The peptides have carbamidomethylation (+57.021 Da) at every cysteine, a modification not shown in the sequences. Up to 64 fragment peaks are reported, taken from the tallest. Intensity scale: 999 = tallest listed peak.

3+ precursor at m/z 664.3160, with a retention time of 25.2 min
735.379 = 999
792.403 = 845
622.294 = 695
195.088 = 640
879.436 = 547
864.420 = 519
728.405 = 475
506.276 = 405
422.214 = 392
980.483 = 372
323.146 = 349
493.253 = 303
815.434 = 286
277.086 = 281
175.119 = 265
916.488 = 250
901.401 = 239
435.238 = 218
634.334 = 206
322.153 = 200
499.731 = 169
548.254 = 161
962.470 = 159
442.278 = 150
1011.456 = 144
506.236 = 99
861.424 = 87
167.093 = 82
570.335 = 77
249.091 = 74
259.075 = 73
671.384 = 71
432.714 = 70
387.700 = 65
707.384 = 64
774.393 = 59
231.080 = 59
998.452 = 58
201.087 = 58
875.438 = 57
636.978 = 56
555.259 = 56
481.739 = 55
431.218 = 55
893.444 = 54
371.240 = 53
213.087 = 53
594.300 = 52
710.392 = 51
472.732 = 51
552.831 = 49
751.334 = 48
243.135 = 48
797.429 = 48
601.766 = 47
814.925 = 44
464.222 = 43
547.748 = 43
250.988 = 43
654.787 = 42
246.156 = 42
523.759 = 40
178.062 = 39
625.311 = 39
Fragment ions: 175.119 y1 +R; 322.153 y2 +M(ox); 435.238 y3 +I; 506.276 y4 +A; 634.334 y5 +Q; 792.403 y7 +GT; 879.436 y8 +S; 980.483 y9 +T; 195.088 b2 +GH; 323.146 b3 +Q; 422.214 b4 +V; 493.253 b5 +A; 622.294 b6 +E; 735.379 b7 +I; 864.420 b8 +E; 432.714 b8 2+; 1011.456 b9 +M(ox); 506.236 b9 2+; 371.240 y3-CH4SO; 442.278 y4-CH4SO; 570.335 y5-CH4SO; 671.384 y6-CH4SO; 728.405 y7-CH4SO; 774.393 y7-H2O; 387.700 y7-H2O 2+; 815.434 y8-CH4SO; 861.424 y8-H2O; 431.218 y8-H2O 2+; 916.488 y9-CH4SO; 962.470 y9-H2O; 481.739 y9-H2O 2+; 555.259 y10-H2O 2+; 547.748 b10-H2O 2+; 167.093 a2; 594.300 a6; 707.384 a7; 201.087 int AE; 231.080 int M(ox)T-H2O; 243.135 int EI; 249.091 int M(ox)T; 259.075 int EM(ox)-H2O; 277.086 int EM(ox)
Best match: GHQVAEIEM(ox)TSGTQAIM(ox)R (prob. 0.99)
Modifications: oxidation on M9 and oxidation on M17
Formula: C80H135N25O30S2
Calculated mass: 1989.9248 Da
Error: +0.7 ppm
Protein: Glutathione hydrolase proenzyme (ggt, Q0KCN2)
Protein positions: 584-601
Protein's organism: Cupriavidus necator

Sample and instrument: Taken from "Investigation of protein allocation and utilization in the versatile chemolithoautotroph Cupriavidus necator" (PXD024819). The sample was sourced from Cupriavidus necator H16. The sample: strain: H16 (DSM 428); genome: GCA_000009285.2; material: whole cells; setting: chemostat steady state; medium: minimal medium, ammonium limitation (fructose carbon source); dilution rate: 0.20 per hour. Digestion protease: trypsin. Data were collected with HCD fragmentation on Q Exactive HF.